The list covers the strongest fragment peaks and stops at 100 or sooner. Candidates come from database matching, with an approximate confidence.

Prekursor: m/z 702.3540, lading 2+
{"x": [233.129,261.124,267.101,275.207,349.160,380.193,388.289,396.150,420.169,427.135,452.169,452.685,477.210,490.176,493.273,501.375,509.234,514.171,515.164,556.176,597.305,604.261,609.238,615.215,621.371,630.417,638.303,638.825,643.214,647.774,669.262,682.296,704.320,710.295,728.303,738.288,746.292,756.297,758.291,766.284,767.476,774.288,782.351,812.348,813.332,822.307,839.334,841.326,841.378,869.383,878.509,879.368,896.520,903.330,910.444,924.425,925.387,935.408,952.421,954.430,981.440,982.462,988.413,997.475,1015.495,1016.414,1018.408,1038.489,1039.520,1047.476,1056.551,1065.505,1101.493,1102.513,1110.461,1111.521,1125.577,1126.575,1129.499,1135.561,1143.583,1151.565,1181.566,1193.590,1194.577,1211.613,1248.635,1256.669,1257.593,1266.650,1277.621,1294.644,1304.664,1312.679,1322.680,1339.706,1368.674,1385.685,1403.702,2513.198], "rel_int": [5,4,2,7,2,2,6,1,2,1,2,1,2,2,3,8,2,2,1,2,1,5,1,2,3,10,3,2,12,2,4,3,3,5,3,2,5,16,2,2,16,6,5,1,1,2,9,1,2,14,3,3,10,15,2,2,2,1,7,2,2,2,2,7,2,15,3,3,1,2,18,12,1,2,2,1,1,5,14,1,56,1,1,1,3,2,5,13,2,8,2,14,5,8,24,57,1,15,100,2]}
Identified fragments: {"275.207": "y2 +KK", "388.289": "y3 +L", "501.375": "y4 +L", "630.417": "y5 +E", "767.476": "y6 +H", "896.520": "y7 +E", "1056.551": "y8 +C(+57.02)", "1143.583": "y9 +S", "1256.669": "y10 +L", "261.124": "b2 +M(+15.99)L", "774.288": "b6", "903.330": "b7 +E", "452.169": "b7++", "1016.414": "b8 +L", "1129.499": "b9 +L", "1257.593": "b10 +K", "878.509": "y7-H2O", "1039.520": "y8-NH3", "1125.577": "y9-H2O", "490.176": "b4-H2O", "710.295": "b6-CH4SO", "839.334": "b7-CH4SO", "952.421": "b8-CH4SO", "1065.505": "b9-CH4SO", "1193.590": "b10-CH4SO", "233.129": "a2", "746.292": "a6", "988.413": "a8", "1403.702": "precursor", "380.193": "int HEL", "396.150": "int EHE", "427.135": "int C(+57.02)EH", "493.273": "int HELL", "509.234": "int EHEL", "514.171": "int SC(+57.02)EH", "556.176": "int C(+57.02)EHE"}
Top hit: M(+15.99)LSC(+57.02)EHELLKK
How sure: almost certain
Could also be: none found
Modifications: oxidation on M1 and carbamidomethylation on C4; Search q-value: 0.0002; Protein match: Cysteine-rich secretory protein 1 (Crisp1, Q03401); Position in protein: 221-231; Residues whose order the peaks leave open: none

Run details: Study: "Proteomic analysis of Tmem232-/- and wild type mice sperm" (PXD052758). The specimen is from Mus musculus. Experimental condition: material: sperm from caudal epididymis; time: 8 weeks old; multiplexed genotypes: Tmem232 knockout and wild type. Peptides were produced with trypsin as the protease. Measurements were performed with timsTOF Pro as the instrument. Where isotope peaks gave a fragment's charge, it was converted to its singly charged m/z.